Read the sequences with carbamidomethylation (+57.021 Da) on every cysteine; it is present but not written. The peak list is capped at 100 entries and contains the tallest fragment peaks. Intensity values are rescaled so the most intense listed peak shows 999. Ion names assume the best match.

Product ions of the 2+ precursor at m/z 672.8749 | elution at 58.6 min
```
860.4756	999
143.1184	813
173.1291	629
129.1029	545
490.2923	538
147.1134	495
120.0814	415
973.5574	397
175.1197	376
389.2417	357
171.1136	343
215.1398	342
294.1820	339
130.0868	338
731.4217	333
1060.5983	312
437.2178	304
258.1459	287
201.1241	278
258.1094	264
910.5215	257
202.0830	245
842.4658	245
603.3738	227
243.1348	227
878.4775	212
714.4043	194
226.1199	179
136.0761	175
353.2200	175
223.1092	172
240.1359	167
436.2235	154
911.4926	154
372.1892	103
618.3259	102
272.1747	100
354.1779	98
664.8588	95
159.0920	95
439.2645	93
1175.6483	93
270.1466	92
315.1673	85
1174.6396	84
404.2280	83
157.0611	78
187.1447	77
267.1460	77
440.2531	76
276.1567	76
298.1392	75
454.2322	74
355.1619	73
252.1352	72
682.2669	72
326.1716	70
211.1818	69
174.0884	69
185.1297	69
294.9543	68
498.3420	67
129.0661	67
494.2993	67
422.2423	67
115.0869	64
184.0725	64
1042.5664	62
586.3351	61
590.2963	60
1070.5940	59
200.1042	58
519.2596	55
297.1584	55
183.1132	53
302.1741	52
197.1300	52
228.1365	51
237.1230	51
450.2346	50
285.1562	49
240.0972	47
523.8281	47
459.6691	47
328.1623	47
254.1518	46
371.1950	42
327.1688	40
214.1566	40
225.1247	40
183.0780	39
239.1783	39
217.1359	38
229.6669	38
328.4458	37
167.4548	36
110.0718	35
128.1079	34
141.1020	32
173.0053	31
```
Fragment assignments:
- y1 +K, 147.1134
- y2 +E, 276.1567
- y3 +L, 389.2417
- y4 +T, 490.2923
- y5 +L, 603.3738
- y7 +EQ, 860.4756
- y8 +L, 973.5574
- y9 +S, 1060.5983
- y10 +N, 1174.6396
- b2 +GL, 171.1136
- b3 +N, 285.1562
- b4 +S, 372.1892
- y1-H2O, 129.1029
- y1-NH3, 130.0868
- y2-H2O, 258.1459
- y6-NH3, 714.4043
- y7-H2O, 842.4658
- b3-H2O, 267.1460
- b4-H2O, 354.1779
- b4-NH3, 355.1619
- a2, 143.1184
- internal-SL-CO, 173.1291
- internal-NS-CO, 174.0884
- internal-SL-H2O, 183.1132
- internal-NS-H2O, 184.0725
- internal-LT-CO, 187.1447
- internal-LT-H2O, 197.1300
- internal-SL, 201.1241
- internal-NS, 202.0830
- internal-LT, 215.1398
- internal-LE-H2O, 225.1247
- internal-LN, 228.1365
- internal-EQ-H2O, 240.0972
- internal-LE, 243.1348
- internal-EQ, 258.1094
- internal-LNS-H2O, 297.1584
- internal-LNS, 315.1673
- internal-LEQ, 371.1950
- y10+i, 1175.6483
Candidates:
* GLNSLEQLTLEK, 99%
Chemical formula: C58H101N15O21 | Monoisotopic mass: 1343.7296 Da | Intensity explained: 60% | Backbone bonds with an ion: 9 of 11

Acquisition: The sample comes from Homo sapiens. Dissociation method: HCD.